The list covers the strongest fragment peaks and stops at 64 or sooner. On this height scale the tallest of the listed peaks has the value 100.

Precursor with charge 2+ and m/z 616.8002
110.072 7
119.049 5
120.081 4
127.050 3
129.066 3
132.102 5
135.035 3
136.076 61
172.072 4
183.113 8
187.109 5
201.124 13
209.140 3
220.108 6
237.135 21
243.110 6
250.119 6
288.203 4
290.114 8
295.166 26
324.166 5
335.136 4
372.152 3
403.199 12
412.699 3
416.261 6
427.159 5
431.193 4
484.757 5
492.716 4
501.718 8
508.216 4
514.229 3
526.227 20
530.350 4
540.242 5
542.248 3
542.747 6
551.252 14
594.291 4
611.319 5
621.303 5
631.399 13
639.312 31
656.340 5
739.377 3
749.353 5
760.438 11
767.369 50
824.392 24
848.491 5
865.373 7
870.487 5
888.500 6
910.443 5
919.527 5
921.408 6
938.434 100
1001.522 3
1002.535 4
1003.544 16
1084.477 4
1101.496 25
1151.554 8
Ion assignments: 110.072: immonium H; 132.102: y1; 136.076: immonium Y; 172.072: int GN; 209.140: a2; 237.135: b2; 295.166: y2; 324.166: b3; 335.136: int GNY; 412.699: b8^2+; 427.159: int HSSD; 508.216: b5-H2O; 526.227: b5; 542.248: b10-H2O^2+; 551.252: b10^2+; 594.291: y5; 611.319: a6; 621.303: b6-H2O; 639.312: b6; 739.377: a7; 749.353: b7-H2O; 767.369: b7; 824.392: b8; 910.443: a9; 921.408: b9-NH3; 938.434: b9; 1084.477: b10-NH3; 1101.496: b10
Peptide call: VHSSDLQGNYI (0.99)
Modifications: none
Calculated mass: 1231.5833 Da
Precursor mass error: +2.1 ppm
Backbone bonds with an ion: 8 of 10
Species: Homo sapiens

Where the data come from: The biological source of the sample is Homo sapiens. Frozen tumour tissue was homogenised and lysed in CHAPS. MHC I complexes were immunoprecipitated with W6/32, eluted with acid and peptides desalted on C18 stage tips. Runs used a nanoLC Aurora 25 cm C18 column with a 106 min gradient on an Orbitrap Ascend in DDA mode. Sample conditions: material: primary tumor tissue (colon); clinical group: colorectal adenocarcinoma; extract: HLA class I peptides (W6/32 immunoprecipitation). The analysis was done without digesting the sample with a protease. Instrument | Orbitrap Ascend.